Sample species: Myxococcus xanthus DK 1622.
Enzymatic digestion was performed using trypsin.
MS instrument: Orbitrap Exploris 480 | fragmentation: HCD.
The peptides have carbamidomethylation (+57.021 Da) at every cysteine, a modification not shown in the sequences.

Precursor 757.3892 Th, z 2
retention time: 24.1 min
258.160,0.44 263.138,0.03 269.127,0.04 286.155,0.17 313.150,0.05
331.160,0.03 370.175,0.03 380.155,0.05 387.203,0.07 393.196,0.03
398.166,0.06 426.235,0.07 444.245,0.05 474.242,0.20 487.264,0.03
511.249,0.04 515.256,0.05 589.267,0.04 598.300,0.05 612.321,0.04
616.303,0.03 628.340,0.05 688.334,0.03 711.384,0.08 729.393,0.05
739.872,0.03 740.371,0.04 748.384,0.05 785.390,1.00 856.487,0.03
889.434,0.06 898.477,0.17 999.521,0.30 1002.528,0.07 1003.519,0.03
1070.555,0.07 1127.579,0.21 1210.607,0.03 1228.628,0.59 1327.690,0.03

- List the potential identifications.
  WVTGATLPVDGGQGR
P(correct): 0.99

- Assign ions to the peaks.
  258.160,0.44[a2] 263.138,0.03[unknown] 269.127,0.04[unknown] 286.155,0.17[b2] 313.150,0.05[unknown]
331.160,0.03[internal TGAT] 370.175,0.03[unknown] 380.155,0.05[unknown] 387.203,0.07[b3] 393.196,0.03[y8 2+]
398.166,0.06[unknown] 426.235,0.07[unknown] 444.245,0.05[unknown] 474.242,0.20[y5] 487.264,0.03[a5]
511.249,0.04[unknown] 515.256,0.05[b5] 589.267,0.04[y6] 598.300,0.05[b6-H2O] 612.321,0.04[unknown]
616.303,0.03[b6] 628.340,0.05[unknown] 688.334,0.03[y7] 711.384,0.08[b7-H2O] 729.393,0.05[b7]
739.872,0.03[unknown] 740.371,0.04[unknown] 748.384,0.05[p-H2O 2+] 785.390,1.00[y8] 856.487,0.03[unknown]
889.434,0.06[unknown] 898.477,0.17[y9] 999.521,0.30[y10] 1002.528,0.07[unknown] 1003.519,0.03[unknown]
1070.555,0.07[y11] 1127.579,0.21[y12] 1210.607,0.03[y13-H2O] 1228.628,0.59[y13] 1327.690,0.03[y14]

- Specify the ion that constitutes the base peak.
  Ion: y8. m/z: 785.390. Corresponds to the last 8 residues (PVDGGQGR), charge 1+.

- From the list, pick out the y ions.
  y5, y6, y7, y8, y9, y10, y11, y12, y13 and y14.

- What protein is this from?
  3-oxoacyl-(Acyl-carrier-protein) reductase (MXAN_6909, Q1CX50), residues 240 to 254.